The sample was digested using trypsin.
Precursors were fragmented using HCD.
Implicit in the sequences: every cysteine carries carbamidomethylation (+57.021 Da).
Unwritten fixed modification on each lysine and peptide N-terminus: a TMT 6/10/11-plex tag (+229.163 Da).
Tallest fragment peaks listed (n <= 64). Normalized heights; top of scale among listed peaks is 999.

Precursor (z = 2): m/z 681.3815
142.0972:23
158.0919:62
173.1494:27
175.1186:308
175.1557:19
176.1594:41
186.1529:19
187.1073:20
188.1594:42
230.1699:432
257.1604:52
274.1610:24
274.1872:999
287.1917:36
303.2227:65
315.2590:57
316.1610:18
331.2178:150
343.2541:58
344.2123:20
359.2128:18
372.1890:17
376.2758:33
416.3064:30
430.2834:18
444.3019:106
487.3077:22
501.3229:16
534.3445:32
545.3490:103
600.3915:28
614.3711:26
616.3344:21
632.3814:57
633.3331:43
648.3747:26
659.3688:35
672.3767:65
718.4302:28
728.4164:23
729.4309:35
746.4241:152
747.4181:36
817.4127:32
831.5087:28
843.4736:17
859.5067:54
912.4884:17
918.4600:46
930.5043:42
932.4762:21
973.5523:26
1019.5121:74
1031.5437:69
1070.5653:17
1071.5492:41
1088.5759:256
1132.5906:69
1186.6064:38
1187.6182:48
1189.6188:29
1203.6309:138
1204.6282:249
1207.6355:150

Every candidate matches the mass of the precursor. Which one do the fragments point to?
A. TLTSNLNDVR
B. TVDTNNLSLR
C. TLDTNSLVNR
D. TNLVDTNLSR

Select A (TLTSNLNDVR). Number of matched b and y ions: 14 for A, 5 for B, 6 for C and 3 for D.

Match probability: 99%
Annotated peaks: y2 at 274.1872, intact tag at 230.1699, y1 at 175.1186, b8 at 1088.5759, b5 at 746.4241, b1 at 331.2178, b2 at 444.3019, b3 at 545.3490, y9 at 1031.5437, prec-18^2 at 672.3767, a1 at 303.2227, y1-17 at 158.0919, b4 at 632.3814, b6 at 859.5067, y2-17 at 257.1604, y8 at 918.4600, b8-17 at 1071.5492, y7 at 817.4127, a2 at 416.3064, a6 at 831.5087, a5 at 718.4302, b7 at 973.5523, b4-18 at 614.3711, b5-18 at 728.4164, y5 at 616.3344, y3-17 at 372.1890, b8-18 at 1070.5653